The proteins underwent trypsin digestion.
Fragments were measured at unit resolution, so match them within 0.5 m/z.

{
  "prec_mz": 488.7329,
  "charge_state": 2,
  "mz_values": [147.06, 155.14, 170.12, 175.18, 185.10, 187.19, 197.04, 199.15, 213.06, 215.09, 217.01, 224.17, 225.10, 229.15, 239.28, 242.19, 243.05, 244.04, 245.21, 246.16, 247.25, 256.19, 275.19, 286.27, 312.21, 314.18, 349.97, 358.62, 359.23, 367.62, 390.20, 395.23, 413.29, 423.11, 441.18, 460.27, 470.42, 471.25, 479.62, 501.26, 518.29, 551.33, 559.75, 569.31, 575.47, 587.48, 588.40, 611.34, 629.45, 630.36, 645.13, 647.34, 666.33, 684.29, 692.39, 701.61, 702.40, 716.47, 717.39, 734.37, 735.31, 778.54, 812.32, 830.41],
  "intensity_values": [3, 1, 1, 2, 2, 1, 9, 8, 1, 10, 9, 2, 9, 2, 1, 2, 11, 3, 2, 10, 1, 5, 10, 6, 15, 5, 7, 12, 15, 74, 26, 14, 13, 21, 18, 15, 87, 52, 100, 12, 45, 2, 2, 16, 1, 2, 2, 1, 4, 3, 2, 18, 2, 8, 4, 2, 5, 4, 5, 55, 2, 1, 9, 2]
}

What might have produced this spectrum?
EISEQDQK 99%

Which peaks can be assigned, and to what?
479.62,parent-H2O^2+
367.62,y6^2+
734.37,y6
518.29,y4
390.20,y3
647.34,y5
441.18,b4-H2O
569.31,b5-H2O
312.21,b3-H2O
501.26,y4-NH3
243.05,b2
215.09,a2
275.19,y2
225.10,b2-H2O
812.32,b7-H2O
684.29,b6-H2O
702.40,b6
717.39,y6-NH3
716.47,y6-H2O
629.45,y5-H2O
147.06,y1
735.31,y6 iso1

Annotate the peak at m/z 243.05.
The peak at m/z 243.05 is assigned to b2, which represents the first 2 residues (EI), charge 1+.

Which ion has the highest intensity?
The signal at m/z 479.62 is annotated parent-H2O^2+: the whole peptide after loss of water.

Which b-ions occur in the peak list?
b2 and b6.